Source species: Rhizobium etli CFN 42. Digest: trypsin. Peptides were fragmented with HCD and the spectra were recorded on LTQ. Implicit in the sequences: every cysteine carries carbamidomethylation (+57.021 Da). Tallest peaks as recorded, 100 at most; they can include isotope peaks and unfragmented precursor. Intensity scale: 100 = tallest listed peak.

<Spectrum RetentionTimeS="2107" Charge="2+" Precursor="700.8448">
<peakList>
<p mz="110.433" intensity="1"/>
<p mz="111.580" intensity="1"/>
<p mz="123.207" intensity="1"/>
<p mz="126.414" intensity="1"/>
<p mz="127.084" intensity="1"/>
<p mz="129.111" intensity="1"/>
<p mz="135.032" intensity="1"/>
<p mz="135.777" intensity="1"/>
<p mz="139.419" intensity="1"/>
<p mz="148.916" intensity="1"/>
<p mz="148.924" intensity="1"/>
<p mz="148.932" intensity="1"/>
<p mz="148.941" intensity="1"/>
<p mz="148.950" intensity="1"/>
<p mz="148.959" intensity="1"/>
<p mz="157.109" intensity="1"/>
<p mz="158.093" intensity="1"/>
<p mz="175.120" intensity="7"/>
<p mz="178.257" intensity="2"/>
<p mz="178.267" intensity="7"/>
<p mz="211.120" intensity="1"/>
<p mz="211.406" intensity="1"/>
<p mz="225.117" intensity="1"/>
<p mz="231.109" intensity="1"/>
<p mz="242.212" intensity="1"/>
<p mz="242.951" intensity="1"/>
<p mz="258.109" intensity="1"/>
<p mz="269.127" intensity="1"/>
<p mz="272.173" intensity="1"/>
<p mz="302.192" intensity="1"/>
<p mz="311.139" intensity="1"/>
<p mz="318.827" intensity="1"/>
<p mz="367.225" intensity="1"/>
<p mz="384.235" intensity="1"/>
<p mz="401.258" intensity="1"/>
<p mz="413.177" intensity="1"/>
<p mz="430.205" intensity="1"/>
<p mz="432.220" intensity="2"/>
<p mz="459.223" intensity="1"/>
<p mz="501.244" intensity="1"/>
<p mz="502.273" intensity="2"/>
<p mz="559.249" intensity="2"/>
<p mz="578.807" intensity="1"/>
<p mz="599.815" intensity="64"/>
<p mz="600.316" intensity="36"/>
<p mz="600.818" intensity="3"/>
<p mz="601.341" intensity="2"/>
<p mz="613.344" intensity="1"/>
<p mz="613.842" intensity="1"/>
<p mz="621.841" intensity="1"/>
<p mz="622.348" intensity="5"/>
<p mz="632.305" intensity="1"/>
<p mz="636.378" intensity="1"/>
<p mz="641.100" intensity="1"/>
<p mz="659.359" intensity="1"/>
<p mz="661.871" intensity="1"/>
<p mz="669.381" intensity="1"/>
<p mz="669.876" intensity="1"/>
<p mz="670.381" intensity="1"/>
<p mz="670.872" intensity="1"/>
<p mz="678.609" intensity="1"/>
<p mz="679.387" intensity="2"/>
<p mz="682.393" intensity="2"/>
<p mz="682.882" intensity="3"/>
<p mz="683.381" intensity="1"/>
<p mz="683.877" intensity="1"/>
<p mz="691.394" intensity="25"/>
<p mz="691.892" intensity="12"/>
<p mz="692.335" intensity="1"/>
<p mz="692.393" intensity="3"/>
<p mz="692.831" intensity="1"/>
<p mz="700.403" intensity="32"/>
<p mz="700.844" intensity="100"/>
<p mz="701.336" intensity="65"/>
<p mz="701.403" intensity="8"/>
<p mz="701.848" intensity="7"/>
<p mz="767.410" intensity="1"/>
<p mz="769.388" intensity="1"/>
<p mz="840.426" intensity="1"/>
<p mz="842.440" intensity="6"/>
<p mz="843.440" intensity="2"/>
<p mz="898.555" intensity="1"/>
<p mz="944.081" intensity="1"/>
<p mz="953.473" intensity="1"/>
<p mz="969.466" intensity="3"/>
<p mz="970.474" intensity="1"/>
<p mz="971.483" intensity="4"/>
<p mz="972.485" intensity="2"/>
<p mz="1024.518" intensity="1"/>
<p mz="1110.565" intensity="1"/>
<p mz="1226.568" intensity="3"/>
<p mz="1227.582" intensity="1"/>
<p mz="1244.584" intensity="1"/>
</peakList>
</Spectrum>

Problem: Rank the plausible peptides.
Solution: SDAREPLAEQER - high

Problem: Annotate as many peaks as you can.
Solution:
157.109: y1-H2O
158.093: y1-NH3
175.120: y1
258.109: internal-EQ
413.177: b4-NH3
430.205: b4
432.220: y3
559.249: b5
599.815: y10++
600.316: y10++ isotope
600.818: y10++ 2nd isotope
632.305: y5
692.335: prec-NH3++
692.831: prec-NH3++ isotope
700.844: prec++
769.388: b7
840.426: b8
842.440: y7
843.440: y7 isotope
953.473: y8-H2O
969.466: b9
970.474: b9 isotope
971.483: y8
972.485: y8 isotope
1110.565: y9-NH3
1226.568: b11